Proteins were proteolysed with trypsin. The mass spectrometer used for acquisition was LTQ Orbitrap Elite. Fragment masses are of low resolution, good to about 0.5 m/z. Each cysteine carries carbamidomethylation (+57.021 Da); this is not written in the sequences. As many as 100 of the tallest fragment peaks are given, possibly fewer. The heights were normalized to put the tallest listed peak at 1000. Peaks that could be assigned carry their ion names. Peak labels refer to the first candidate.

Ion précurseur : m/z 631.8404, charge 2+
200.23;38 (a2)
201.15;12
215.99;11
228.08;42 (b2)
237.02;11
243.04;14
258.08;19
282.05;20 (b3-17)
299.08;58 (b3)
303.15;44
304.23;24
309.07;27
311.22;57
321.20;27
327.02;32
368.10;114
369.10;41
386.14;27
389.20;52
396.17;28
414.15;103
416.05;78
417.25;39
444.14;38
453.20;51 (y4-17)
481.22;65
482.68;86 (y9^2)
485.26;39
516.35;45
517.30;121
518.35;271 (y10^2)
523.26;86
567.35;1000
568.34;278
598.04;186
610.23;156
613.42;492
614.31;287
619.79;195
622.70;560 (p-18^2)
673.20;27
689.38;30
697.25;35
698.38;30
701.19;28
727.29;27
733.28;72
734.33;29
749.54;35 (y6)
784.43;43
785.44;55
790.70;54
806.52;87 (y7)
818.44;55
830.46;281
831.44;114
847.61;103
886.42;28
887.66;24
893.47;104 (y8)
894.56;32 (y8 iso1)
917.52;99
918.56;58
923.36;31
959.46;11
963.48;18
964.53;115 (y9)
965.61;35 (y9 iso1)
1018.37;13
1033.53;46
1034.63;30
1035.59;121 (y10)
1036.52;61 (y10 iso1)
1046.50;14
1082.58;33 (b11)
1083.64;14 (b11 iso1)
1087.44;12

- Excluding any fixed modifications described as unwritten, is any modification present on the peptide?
  Yep: a SILAC label on K7 and a heavy SILAC label on R12.

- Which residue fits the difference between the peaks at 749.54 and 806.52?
  Peak-to-peak difference 56.98; matches glycine (G), residue mass 57.02.

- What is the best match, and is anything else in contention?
  NIAASGK(+4)FSSDR(+6)
Probability: 99%

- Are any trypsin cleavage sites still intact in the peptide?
  Zero missed sites.

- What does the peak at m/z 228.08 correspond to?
  For m/z 228.08, the assignment is b2: the first 2 residues (NI), charge 1+.